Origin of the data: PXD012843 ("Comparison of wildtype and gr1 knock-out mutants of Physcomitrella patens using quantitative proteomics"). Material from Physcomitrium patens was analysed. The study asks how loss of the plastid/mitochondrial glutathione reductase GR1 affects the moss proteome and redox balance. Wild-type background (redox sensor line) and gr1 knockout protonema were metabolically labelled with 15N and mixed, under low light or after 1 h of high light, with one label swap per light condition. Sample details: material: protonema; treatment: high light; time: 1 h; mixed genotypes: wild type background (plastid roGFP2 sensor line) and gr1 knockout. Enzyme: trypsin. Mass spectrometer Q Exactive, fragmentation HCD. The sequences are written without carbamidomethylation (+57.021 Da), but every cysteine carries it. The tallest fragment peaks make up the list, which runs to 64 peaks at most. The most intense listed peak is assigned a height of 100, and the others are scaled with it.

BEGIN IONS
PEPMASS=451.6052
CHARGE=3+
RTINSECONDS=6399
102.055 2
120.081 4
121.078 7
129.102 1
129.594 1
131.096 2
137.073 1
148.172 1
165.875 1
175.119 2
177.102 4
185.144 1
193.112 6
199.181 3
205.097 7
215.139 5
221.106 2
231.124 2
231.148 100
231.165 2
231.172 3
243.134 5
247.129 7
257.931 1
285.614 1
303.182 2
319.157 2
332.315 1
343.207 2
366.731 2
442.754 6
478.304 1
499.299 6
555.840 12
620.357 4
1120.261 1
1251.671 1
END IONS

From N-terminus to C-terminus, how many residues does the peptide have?
It has 12 residues.

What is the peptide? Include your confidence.
IEIIGTNLRPAR (99%)

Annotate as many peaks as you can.
y10++ at 555.840, y9++ at 499.299, y8++ at 442.754, b2 at 243.134, a2 at 215.139, y11++ at 620.357, y1 at 175.119, E immonium at 102.055, y3 at 343.207

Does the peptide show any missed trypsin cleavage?
No missed sites.